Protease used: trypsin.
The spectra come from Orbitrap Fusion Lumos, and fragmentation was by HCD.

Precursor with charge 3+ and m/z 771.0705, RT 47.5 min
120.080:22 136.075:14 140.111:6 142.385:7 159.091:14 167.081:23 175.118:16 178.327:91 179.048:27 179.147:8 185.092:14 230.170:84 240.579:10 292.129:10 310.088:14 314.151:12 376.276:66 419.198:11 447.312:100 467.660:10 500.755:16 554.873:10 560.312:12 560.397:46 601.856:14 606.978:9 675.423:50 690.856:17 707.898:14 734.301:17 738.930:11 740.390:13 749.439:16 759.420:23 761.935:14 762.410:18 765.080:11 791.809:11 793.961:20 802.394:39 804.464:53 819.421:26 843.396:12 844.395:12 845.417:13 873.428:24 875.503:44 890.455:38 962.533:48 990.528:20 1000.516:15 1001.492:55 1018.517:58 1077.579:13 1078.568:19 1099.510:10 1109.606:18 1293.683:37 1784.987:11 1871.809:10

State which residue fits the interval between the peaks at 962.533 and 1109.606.
For a gap of 147.073, the match is phenylalanine (F), with residue mass 147.068.

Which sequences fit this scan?
QMSK[+229.1629]DAQPSFSAEDIAK[+229.1629]
Confidence: confident, 99%

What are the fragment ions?
376.276 [y1] | 447.312 [y2] | 560.397 [y3] | 675.423 [y4] | 804.464 [y5] | 875.503 [y6] | 962.533 [y7] | 1109.606 [y8] | 1293.683 [y10] | 819.421 [b5] | 890.455 [b6] | 1018.517 [b7] | 802.394 [b5-NH3] | 873.428 [b6-NH3] | 1000.516 [b7-H2O] | 1001.492 [b7-NH3] | 500.755 [b7-H2O^2+] | 990.528 [a7] | 167.081 [PS-H2O internal] | 185.092 [PS internal] | 120.080 [imm F] | 230.170 [cleaved tag]